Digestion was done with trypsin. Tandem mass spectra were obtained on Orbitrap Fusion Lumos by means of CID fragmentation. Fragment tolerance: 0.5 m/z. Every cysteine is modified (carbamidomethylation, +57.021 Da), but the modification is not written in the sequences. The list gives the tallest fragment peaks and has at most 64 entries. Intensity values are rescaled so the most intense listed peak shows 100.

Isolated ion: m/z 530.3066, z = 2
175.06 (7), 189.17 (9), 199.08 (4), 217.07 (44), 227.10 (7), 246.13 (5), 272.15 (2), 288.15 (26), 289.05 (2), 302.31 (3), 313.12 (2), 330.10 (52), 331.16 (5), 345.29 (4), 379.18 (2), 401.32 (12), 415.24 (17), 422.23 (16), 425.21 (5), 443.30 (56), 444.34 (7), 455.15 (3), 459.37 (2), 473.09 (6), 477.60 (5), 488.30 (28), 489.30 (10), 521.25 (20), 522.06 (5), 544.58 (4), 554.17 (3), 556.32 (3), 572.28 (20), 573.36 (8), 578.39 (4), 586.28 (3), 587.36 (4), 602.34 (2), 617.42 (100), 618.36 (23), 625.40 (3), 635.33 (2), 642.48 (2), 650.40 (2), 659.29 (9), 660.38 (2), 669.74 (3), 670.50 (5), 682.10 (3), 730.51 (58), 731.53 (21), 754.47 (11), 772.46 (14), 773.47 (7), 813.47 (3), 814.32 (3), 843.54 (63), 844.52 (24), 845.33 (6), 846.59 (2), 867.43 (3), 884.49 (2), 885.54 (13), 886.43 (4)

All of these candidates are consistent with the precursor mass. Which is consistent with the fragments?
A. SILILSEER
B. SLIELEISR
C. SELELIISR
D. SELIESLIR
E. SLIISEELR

D - SELIESLIR. Tally of matched b and y ions: 2 for A, 5 for B, 10 for C, 15 for D and 4 for E.

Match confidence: almost certain, 99%
Assigned peaks: 175.06 y1 | 189.17 a2 | 199.08 b2-H2O | 217.07 b2 | 288.15 y2 | 330.10 b3 | 401.32 y3 | 415.24 a4 | 422.23 y7²⁺ | 425.21 b4-H2O | 443.30 b4 | 444.34 b4 M+1 | 488.30 y4 | 489.30 y4 M+1 | 521.25 p-H2O²⁺ | 572.28 b5 | 573.36 b5 M+1 | 617.42 y5 | 618.36 y5 M+1 | 659.29 b6 | 660.38 b6 M+1 | 730.51 y6 | 731.53 y6 M+1 | 754.47 b7-H2O | 772.46 b7 | 773.47 b7 M+1 | 843.54 y7 | 844.52 y7 M+1 | 867.43 b8-H2O | 885.54 b8 | 886.43 b8 M+1